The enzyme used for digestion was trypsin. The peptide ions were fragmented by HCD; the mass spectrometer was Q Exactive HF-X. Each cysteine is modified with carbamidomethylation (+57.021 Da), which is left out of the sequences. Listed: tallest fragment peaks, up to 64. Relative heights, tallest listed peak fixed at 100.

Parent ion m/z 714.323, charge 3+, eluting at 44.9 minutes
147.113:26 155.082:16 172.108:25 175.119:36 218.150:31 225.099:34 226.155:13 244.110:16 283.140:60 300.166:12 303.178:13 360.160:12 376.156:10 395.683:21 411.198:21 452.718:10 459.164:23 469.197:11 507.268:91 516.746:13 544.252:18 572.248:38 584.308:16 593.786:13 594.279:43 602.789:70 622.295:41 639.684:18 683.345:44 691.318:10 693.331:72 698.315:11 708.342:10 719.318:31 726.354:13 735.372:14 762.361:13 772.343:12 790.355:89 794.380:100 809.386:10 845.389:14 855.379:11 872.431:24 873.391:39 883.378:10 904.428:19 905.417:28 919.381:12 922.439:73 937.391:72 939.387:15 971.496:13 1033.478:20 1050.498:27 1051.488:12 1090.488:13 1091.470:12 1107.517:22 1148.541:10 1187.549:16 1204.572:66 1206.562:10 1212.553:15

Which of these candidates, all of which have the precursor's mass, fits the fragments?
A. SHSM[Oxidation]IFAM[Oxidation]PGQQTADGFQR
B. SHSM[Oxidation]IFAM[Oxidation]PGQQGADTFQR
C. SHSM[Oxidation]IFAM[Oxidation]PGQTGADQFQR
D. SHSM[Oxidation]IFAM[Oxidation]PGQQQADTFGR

A, which is SHSM[Oxidation]IFAM[Oxidation]PGQQTADGFQR. b and y ions with a match: 21 for A, 18 for B, 19 for C and 17 for D.

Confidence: almost certain
Peak identities:
155.082	int(PG)
175.119	y1
225.099	b2
283.140	int(PGQ)
303.178	y2
360.160	b6(2+)
395.683	b7(2+)
411.198	int(PGQQ)
452.718	y8-H2O(2+)
459.164	b4
469.197	b8(2+)
507.268	y4
516.746	y9-H2O(2+)
544.252	a5
572.248	b5
593.786	y11-H2O(2+)
594.279	y11-NH3(2+)
602.789	y11(2+)
622.295	y5
693.331	y6
719.318	b6
726.354	b7-CH4SO
762.361	a7
772.343	b7-H2O
790.355	b7
794.380	y7
873.391	b8-CH4SO
904.428	y8-H2O
905.417	y8-NH3
919.381	b8-H2O
922.439	y8
937.391	b8
1033.478	y9-NH3
1050.498	y9
1090.488	y10-NH3
1091.470	b10
1107.517	y10
1187.549	y11-NH3
1204.572	y11